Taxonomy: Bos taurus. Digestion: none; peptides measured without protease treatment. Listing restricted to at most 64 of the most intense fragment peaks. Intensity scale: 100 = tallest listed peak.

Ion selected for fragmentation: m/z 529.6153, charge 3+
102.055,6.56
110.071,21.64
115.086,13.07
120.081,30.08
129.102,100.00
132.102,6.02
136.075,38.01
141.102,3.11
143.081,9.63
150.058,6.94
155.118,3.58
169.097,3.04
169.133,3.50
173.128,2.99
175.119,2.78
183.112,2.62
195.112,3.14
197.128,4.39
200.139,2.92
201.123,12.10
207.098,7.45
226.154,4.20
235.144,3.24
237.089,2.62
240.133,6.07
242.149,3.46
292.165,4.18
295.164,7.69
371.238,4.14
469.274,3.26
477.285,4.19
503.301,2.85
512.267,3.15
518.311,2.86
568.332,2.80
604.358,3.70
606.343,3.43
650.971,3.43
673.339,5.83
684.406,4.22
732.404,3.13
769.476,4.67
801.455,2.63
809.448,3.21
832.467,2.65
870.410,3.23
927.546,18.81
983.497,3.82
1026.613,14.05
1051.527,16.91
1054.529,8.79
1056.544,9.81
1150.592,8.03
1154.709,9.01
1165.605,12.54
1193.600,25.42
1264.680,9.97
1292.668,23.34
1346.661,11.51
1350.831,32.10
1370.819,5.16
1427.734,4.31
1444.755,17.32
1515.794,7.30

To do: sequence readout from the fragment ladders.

The precursor ion at m/z 529.6153 carries charge 3+, so its neutral mass is 1585.824 Da.

The y series is read from the C-terminus and starts from water plus a proton (19.018):
y1 132.102: +113.084 = L/I
y2 295.164: +163.062 = Y
y 870.410: +575.246 = a stretch that the mass alone does not identify
y 983.497: +113.087 = L/I
y 1054.529: +71.032 = A
y 1444.755: +390.226 = a stretch that the mass alone does not identify
y 1515.794: +71.039 = A
From the last y ion up to MH+: 71.04 = A

For the b series, read from the N-terminus and start from a proton (1.007):
b2 143.081: +142.074 = tentatively A + A
b3 242.149: +99.068 = V
b 1056.544: +814.395 = a stretch that the mass alone does not identify
b 1193.600: +137.056 = H
b 1292.668: +99.068 = V
MH+ minus water minus the last b ion: 276.15 = a gap that may be L/I + Y (this step gives no order)

b 242.149 plus y 1054.529 differs from the neutral mass plus two protons by 291.16 = a gap that may be K + Y (this step gives no order)
b 1056.544 plus y 870.410 differs from the neutral mass plus two protons by 339.12 = a stretch that the mass alone does not identify

What the steps support is AAV{291.16}AL{339.12}HVYL; they leave the rest open. Read L as L or I.

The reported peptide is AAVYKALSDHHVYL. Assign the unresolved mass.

YK accounts for the 291.16 gap (calc. 291.158).
SDH accounts for the 339.12 gap (calc. 339.118).
Total: 1585.825 Da calculated, 1585.824 Da from the precursor.

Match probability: 99%
Fragment annotation: Imm-H (110.071), a2 (115.086), y1 (132.102), Imm-Y (136.075), b2 (143.081), b3 (242.149), y2 (295.164), y7 (870.410), y8 (983.497), y9 (1054.529), b10 (1056.544), y10-NH3 (1165.605), b11 (1193.600), a12 (1264.680), b12 (1292.668), y12-NH3 (1427.734), y12 (1444.755), y13 (1515.794)